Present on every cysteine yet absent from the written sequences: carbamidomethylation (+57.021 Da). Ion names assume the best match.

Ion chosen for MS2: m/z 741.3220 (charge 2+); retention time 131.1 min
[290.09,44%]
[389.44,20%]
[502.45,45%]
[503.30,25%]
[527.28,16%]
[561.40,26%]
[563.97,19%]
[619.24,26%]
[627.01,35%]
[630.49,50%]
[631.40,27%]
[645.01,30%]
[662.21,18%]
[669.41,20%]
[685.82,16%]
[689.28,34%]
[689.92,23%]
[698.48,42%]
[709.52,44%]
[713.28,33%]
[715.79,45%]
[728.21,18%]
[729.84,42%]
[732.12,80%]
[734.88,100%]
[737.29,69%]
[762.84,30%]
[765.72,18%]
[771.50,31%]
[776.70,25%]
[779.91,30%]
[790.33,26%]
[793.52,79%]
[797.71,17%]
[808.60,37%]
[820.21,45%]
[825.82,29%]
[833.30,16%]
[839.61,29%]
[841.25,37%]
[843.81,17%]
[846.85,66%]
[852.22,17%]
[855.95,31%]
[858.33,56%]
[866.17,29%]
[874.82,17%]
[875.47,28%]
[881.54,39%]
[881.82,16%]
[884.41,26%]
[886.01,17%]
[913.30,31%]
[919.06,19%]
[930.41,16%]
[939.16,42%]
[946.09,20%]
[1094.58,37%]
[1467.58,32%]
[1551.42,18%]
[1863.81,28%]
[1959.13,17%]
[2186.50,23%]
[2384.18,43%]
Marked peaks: 290.09 is y2; 389.44 is y3; 502.45 is y4; 630.49 is y5; 793.52 is y6; 563.97 is y9++; 685.82 is y11++; 689.28 is b6; 852.22 is b7; 732.12 is precursor-H2O++; 631.40 is y5 isotope
Putative IDs:
  (pyro)-QDEEGFYQIVDR - 99%
Elemental formula: C65H92N16O24; Calculated mass: 1480.6470 Da; Precursor mass error: -11.9 ppm; Share of listed intensity explained: 21%; From protein: AMP-dependent synthetase/ligase (dnm_067740, A0A975BSC3); Protein positions: 399-410; Stretches of unproven order: D2-E3, E4-F6, D11-R12

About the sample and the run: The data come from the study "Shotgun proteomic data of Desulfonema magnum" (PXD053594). Sample: Desulfonema magnum str. Montpellier. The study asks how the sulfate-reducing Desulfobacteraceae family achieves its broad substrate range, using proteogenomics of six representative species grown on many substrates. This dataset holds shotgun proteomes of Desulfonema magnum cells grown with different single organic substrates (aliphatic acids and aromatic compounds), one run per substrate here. Sample details: material: cells; medium: butyrate; extract: whole-cell lysate, in-solution tryptic digest (shotgun). Protein cleavage by trypsin. The spectra were recorded on Bruker Daltonics amaZon series. MS2 resolution: low (0.5 m/z tolerance).